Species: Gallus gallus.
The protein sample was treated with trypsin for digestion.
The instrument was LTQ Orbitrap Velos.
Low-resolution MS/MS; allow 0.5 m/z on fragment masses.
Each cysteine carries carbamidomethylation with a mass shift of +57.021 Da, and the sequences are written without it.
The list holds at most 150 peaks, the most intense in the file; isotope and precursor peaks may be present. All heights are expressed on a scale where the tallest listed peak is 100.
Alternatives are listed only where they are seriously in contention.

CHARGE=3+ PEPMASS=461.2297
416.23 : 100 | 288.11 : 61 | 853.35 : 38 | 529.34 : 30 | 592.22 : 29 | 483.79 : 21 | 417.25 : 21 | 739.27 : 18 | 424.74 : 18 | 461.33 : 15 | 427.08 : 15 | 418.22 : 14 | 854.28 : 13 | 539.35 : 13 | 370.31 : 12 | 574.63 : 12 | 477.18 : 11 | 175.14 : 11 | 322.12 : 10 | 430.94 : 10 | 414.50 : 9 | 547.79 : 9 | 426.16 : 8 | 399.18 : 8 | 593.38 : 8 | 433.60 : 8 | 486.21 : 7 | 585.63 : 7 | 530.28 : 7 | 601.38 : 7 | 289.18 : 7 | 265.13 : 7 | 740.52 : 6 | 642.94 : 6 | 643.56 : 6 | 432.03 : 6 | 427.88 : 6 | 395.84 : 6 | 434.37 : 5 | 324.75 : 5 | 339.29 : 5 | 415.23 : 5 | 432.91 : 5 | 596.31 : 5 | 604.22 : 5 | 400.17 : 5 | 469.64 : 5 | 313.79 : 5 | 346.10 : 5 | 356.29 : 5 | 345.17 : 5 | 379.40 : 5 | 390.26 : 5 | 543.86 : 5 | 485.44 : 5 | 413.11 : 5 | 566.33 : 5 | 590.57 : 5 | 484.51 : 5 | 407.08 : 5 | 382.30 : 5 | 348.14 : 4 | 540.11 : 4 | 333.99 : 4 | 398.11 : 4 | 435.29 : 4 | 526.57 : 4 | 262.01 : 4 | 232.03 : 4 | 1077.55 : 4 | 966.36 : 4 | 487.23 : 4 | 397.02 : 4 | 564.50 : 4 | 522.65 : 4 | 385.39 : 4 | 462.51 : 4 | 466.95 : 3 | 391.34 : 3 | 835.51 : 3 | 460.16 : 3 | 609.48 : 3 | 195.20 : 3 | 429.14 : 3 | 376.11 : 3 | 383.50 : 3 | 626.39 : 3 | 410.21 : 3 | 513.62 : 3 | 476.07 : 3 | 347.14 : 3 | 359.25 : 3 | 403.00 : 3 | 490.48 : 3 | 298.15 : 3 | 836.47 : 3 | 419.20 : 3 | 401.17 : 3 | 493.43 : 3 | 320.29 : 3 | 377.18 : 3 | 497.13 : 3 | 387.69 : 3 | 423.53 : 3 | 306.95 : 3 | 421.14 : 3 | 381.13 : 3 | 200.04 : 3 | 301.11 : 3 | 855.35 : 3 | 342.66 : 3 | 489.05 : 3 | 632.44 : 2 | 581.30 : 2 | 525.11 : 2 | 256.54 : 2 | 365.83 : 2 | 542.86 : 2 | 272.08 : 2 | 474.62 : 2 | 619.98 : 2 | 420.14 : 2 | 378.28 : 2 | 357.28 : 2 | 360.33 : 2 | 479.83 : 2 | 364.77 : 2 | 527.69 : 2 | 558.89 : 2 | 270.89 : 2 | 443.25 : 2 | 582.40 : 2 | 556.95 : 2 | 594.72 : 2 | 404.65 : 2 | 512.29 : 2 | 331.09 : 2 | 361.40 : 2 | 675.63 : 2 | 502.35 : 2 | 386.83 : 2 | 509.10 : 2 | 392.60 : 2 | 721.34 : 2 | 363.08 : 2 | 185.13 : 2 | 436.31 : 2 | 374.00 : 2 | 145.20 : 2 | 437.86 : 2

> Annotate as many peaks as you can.
  175.14 y1+
  288.11 y2+
  416.23 y3+
  529.34 y4+
  322.12 y5++
  185.13 b2+
  348.14 b3+
  477.18 b4+
  592.22 b5+
  739.27 b6+
  370.31 b6++
  853.35 b7+
  427.08 b7++
  966.36 b8+
  483.79 b8++
  547.79 b9++
  399.18 y3-NH3+
  417.25 y3+ 13C
  530.28 y4+ 13C
  593.38 b5+ 13C
  854.28 b7+ 13C

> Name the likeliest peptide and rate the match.
SPYEDFNIQIR, probability 99%

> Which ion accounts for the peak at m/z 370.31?
m/z 370.31 is b6++: the first 6 residues (SPYEDF), charge 2+.